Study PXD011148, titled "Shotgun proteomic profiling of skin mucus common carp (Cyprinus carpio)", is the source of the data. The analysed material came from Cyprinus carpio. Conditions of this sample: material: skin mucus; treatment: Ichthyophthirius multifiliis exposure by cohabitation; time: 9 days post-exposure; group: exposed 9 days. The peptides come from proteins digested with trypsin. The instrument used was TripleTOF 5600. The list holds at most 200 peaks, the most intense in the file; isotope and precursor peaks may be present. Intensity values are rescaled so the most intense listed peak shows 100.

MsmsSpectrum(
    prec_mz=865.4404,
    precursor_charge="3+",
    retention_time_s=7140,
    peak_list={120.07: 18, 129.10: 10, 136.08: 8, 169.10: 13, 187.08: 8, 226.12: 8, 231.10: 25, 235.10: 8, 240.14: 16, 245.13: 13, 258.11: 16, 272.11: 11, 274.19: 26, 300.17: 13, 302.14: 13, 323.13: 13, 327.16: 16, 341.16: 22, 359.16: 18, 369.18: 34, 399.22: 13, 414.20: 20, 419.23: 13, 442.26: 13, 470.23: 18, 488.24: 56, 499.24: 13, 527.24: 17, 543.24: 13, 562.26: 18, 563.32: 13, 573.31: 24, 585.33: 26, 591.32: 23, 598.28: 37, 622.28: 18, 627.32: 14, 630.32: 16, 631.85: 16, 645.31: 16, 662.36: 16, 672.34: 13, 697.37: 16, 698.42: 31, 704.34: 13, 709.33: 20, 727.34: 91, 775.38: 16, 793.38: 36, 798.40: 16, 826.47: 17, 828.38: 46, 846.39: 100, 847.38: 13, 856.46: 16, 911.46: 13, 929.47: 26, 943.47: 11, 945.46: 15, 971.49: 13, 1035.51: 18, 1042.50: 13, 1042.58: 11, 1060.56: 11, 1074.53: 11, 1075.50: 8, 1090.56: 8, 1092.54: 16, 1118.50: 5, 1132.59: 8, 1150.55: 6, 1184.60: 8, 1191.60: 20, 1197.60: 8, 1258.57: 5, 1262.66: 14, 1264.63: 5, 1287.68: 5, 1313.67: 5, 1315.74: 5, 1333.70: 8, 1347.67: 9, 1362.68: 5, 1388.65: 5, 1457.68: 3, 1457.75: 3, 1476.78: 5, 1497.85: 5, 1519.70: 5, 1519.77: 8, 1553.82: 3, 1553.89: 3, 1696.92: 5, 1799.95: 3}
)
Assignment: ETPFFPQVEGFTFLQQIPVDVR
Certainty: fairly confident
Other candidates: -
Modified residues: none | Molecular formula: C123H180N28O34 | Calculated monoisotopic mass: 2593.3217 Da | Precursor error: -8.6 ppm | Explained intensity: 11% | Cleavages seen: 9 of 21 | Observed mass: 2593.299 Da | Residues whose order the peaks leave open: E1-T2, P3-F4, P6-E9, G10-F11, T12-Q15, P18-D20, V21-R22
Fragment matches:
y2 +VR 274.19
y5 +PVD 585.33
y6 +I 698.42
y7 +Q 826.47
y11 1315.74
y18^2 1060.56
b2 +ET 231.10
b5 +PFF 622.28
b9 1075.50